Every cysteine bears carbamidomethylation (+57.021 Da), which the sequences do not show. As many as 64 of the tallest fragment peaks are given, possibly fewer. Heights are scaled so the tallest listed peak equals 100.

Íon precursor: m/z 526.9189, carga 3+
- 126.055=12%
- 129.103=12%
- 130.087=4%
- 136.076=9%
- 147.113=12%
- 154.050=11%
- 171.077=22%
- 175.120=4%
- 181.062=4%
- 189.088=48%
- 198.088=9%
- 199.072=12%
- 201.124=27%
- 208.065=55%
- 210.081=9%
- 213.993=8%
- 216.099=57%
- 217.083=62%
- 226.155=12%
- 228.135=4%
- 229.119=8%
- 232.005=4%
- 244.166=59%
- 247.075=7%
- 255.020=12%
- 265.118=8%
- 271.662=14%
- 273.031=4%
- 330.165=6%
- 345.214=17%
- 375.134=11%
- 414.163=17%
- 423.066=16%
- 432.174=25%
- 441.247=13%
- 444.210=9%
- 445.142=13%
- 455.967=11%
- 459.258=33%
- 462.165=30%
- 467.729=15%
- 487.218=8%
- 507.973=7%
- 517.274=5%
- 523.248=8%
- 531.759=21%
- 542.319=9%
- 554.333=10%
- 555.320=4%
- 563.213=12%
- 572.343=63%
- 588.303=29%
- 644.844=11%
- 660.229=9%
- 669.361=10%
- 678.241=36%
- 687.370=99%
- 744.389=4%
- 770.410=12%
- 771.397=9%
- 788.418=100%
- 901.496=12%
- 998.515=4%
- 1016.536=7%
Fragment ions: 129.103: y1-H2O | 130.087: y1-NH3 | 147.113: y1 | 189.088: a2 | 198.088: internal-SQ-H2O | 199.072: b2-H2O | 201.124: internal-DI-CO | 216.099: internal-SQ | 217.083: b2 | 226.155: y2-H2O | 228.135: internal-IN | 229.119: internal-DI | 244.166: y2 | 247.075: internal-MD | 330.165: internal-DIT | 345.214: y3 | 375.134: internal-QMD | 414.163: b4-H2O | 432.174: b4 | 441.247: y4-H2O | 444.210: internal-TDIN | 459.258: y4 | 462.165: internal-SQMD | 554.333: y5-H2O | 555.320: y5-NH3 | 563.213: b5 | 572.343: y5 | 660.229: b6-H2O | 669.361: y6-H2O | 678.241: b6 | 687.370: y6 | 770.410: y7-H2O | 771.397: y7-NH3 | 788.418: y7 | 901.496: y8 | 998.515: y9-H2O | 1016.536: y9
Call: SESQMDITDINTPK [99%]
Formula: C64H107N17O27S | Mass error: +6.7 ppm | Protein: Neprilysin (MME, P08473) | Position in protein: 4-17 | Taxon: Homo sapiens

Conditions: In terms of species, the sample is from Homo sapiens. Enzyme: trypsin. Fragmentation = HCD.